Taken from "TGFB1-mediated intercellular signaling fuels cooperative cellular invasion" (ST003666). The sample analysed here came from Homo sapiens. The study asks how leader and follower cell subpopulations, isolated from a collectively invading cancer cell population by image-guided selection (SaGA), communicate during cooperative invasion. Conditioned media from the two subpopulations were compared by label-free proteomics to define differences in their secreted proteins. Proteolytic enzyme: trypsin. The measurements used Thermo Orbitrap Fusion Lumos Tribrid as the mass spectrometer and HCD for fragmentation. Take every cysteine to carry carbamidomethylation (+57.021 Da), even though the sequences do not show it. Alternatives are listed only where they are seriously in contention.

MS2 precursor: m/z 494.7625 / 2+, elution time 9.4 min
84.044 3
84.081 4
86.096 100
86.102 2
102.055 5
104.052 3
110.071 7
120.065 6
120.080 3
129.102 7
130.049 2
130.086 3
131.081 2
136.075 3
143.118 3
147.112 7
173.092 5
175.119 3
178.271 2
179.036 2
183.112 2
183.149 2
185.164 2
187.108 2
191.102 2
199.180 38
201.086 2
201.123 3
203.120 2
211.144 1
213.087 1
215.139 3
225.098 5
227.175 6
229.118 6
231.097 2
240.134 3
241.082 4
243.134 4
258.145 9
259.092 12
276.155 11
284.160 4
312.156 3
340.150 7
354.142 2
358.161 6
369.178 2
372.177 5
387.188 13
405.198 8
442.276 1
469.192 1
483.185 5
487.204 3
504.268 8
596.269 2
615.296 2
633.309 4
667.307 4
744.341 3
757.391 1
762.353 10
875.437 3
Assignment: IIEEVEEK, probability 0.99
Modifications: none
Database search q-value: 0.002
From protein: Neurosecretory protein VGF (VGF, O15240)
Position in protein: 472-479
Peak annotations: 147.112: y1 +K; 276.155: y2 +E; 405.198: y3 +E; 504.268: y4 +V; 633.309: y5 +E; 762.353: y6 +E; 875.437: y7 +I; 227.175: b2 +II; 129.102: y1-H2O; 130.086: y1-NH3; 258.145: y2-H2O; 387.188: y3-H2O; 615.296: y5-H2O; 744.341: y6-H2O; 199.180: a2; 201.123: int(EV-CO); 215.139: int(IE-CO); 229.118: int(EV); 231.097: int(EE-CO); 241.082: int(EE-H2O); 243.134: int(IE); 259.092: int(EE); 340.150: int(EEV-H2O); 358.161: int(EEV); 372.177: int(IEE); 487.204: int(EEVE); 84.044: imm E-H2O; 84.081: imm K-NH3; 86.096: imm L/I; 102.055: imm E